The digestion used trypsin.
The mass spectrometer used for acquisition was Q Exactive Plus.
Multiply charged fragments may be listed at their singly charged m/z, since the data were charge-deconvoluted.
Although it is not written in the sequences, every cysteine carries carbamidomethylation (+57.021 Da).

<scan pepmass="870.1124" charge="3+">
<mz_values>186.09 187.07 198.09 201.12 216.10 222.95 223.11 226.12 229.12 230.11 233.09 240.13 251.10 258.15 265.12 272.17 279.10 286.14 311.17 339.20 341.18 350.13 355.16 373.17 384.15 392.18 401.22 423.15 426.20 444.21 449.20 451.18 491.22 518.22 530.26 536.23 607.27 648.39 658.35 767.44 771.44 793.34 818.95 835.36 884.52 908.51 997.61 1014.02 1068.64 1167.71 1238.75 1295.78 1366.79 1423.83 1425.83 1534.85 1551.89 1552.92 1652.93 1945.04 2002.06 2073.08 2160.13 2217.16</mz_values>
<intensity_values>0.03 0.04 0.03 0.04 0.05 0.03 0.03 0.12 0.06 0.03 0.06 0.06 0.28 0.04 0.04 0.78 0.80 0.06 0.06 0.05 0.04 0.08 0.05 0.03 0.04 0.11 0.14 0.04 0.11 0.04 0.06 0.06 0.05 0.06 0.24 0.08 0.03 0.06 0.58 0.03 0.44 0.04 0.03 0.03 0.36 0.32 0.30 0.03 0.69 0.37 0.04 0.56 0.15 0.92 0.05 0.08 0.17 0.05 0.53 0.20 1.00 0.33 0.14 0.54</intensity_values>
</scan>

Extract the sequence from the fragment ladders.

For precursor m/z 870.1124 and charge 3+: neutral mass 2607.315 Da.

For the y series, read from the C-terminus and start from water plus a proton (19.018):
y2 272.17: +253.15 = a gap that may be P + R (this step gives no order)
y3 401.22: +129.05 = E
y4 530.26: +129.04 = E
y5 658.35: +128.09 = K
y6 771.44: +113.09 = L/I
y7 884.52: +113.08 = L/I
y8 997.61: +113.09 = L/I
y9 1068.64: +71.03 = A
y10 1167.71: +99.07 = V
y11 1238.75: +71.04 = A
y12 1295.78: +57.03 = G
y? 1423.83: +128.05 = a gap that may be Q, or A + G (this step gives no order)
y? 1551.89: +128.06 = Q
y? 1652.93: +101.04 = T
y? 1945.04: +292.11 = a gap that may be E + Y (this step gives no order)
y? 2002.06: +57.02 = G
y? 2073.08: +71.02 = A
y? 2160.13: +87.05 = S
y? 2217.16: +57.03 = G
Whole peptide (MH+) minus the last y ion: 391.16 = a stretch of undetermined residues

Here is the b series, read from the N-terminus and starting from a proton (1.007):
b2 279.10: +278.09 = a gap that may be D + Y, or F + M, or M + M(+15.99) (this step gives no order)
b3 392.18: +113.08 = L/I
b4 449.20: +57.02 = G
b5 536.23: +87.03 = S
b6 607.27: +71.04 = A
b? 793.34: +186.07 = a gap that may be W, or A + D, or E + G (this step gives no order)

Across the two ladders, b 793.34 to the complement of y 1945.04: 129.05 = E
Across the two ladders, b 793.34 to the complement of y 1652.93: 163.06 = Y

Reading, N- to C-terminus: [gap 278.09]LGSAGEYTQ[gap 128.05]GAVALLLKEE[gap 253.15] (unresolved stretches are given as masses). Mass does not tell L from I, so L stands for either.

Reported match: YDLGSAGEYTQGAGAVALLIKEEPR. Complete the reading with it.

YD weighs 278.090, for the gap of 278.09.
GA weighs 128.059, for the gap of 128.05.
PR weighs 253.154, for the gap of 253.15.
Peptide mass: 2607.318 Da (calculated).

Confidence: 0.99
Marked peaks:
186.09: internal QG
187.07: internal GE
198.09: internal GSA-H2O
201.12: internal DL-CO
216.10: internal GSA
229.12: internal DL
230.11: internal TQ
240.13: internal KE-H2O
251.10: a(2)
258.15: internal KE
265.12: internal YT
272.17: y(2)
279.10: b(2)
286.14: internal DLG
350.13: internal GEY
373.17: internal DLGS
392.18: b(3)
401.22: y(3)
449.20: b(4)
451.18: internal GEYT
518.22: b(5)-H2O
530.26: y(4)
536.23: b(5)
607.27: b(6)
648.39: y(12)^2
658.35: y(5)
767.44: y(15)-H2O^2
771.44: y(6)
793.34: b(8)
884.52: y(7)
908.51: y(17)^2
997.61: y(8)
1068.64: y(9)
1167.71: y(10)
1238.75: y(11)
1295.78: y(12)
1366.79: y(13)
1423.83: y(14)
1534.85: y(15)-NH3
1551.89: y(15)
1652.93: y(16)
1945.04: y(18)
2002.06: y(19)
2073.08: y(20)
2160.13: y(21)
2217.16: y(22)